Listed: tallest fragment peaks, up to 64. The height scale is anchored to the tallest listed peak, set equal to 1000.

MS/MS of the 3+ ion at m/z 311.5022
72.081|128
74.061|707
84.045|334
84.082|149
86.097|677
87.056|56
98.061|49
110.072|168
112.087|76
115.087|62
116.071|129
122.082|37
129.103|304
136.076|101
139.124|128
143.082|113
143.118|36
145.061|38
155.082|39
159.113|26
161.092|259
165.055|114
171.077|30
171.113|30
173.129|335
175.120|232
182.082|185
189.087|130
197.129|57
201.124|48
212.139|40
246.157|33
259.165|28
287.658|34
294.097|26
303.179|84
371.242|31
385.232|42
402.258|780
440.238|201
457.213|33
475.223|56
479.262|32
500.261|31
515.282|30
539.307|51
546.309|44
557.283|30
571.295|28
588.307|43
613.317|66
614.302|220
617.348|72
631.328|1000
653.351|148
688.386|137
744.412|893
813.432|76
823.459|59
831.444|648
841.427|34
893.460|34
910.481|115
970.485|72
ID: TSIGGDARR
Reliability: almost certain, 99%
Alternatives: none
Elemental formula: C36H65N15O14 | Calculated monoisotopic mass: 931.4835 Da | Matched intensity: 64% | Backbone bonds with an ion: 6 of 8 | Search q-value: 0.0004 | From protein: Synemin (SYNM, O15061) | Location: 388-396 | Measured neutral mass: 931.485 Da
Peaks accounted for: 74.061 (a1) | 86.097 (imm L/I) | 112.087 (imm R-NH3) | 143.118 (internal IG-CO) | 161.092 (a2) | 171.077 (b2-H2O) | 171.113 (internal IG) | 173.129 (internal SI-CO) | 175.120 (y1) | 189.087 (b2) | 201.124 (internal SI) | 287.658 (y5++) | 385.232 (y3-NH3) | 402.258 (y3) | 500.261 (y4-NH3) | 557.283 (y5-NH3) | 613.317 (y6-H2O) | 614.302 (y6-NH3) | 631.328 (y6) | 744.412 (y7) | 813.432 (y8-H2O) | 831.444 (y8)

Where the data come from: The sample comes from Homo sapiens. Sample conditions: extract: MHC class I immunoprecipitated peptides. Data were acquired on peptides that had not been treated with a protease. Acquisition instrument: orbitrap.